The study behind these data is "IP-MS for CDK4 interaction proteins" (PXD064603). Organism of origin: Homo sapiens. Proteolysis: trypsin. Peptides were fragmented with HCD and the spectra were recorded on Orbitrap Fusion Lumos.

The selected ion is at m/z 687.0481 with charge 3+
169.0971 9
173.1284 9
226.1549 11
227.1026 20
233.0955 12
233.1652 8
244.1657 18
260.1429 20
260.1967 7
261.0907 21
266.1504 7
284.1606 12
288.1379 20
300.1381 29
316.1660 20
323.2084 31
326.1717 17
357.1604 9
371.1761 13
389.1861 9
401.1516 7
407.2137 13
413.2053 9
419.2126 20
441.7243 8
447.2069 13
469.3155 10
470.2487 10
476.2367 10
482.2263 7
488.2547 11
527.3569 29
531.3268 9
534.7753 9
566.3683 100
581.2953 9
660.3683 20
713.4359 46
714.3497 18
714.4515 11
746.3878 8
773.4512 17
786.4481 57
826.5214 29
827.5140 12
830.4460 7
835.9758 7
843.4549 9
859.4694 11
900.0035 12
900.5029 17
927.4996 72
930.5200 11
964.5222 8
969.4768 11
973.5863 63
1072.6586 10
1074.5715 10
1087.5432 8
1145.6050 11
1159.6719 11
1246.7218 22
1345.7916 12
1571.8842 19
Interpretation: ITGC(+71.04)ASPGKTVTIVVRGSNK (prob. 0.30); something else (prob. 0.70)
Ions assigned: y9 at 973.5863, y6 at 660.3683, a3 at 244.1657, b18^2+i at 900.5029, b18^2 at 900.0035, b10-H2O at 969.4768, y10 at 1072.6586, b11-H2O^2 at 534.7753, y19-H2O^2 at 964.5222